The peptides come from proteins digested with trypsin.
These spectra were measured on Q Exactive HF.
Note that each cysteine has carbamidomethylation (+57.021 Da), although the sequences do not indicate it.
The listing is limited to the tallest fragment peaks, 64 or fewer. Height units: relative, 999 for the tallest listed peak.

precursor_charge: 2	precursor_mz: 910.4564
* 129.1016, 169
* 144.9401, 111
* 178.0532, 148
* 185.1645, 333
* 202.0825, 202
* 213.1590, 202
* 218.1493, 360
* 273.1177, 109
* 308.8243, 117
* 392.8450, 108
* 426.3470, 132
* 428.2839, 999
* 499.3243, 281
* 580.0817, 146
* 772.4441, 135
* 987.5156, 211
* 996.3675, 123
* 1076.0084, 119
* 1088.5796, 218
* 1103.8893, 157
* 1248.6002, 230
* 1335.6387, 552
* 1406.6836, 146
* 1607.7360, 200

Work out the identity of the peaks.
y2 +AK 218.15; y4 +PL 428.28; y5 +A 499.32; y7 +CL 772.44; y9 +TN 987.52; y10 +T 1088.58; y11 +C 1248.60; y12 +S 1335.64; y13 +A 1406.68; y15 +SN 1607.74; b2 +VL 213.16; y1-H2O 129.10; a2 185.16; internal-SN 202.08; internal-SNA 273.12

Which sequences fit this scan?
VLSNASCTTNCLAPLAK
ID confidence: 99%

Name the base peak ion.
The peak at m/z 428.2839 belongs to y4, i.e. the last 4 residues (PLAK), charge 1+.

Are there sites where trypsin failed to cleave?
No site was missed.

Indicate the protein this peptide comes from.
Glyceraldehyde-3-phosphate dehydrogenase (ASPBRDRAFT_196232, A0A1L9UKG1), residues 145 to 161.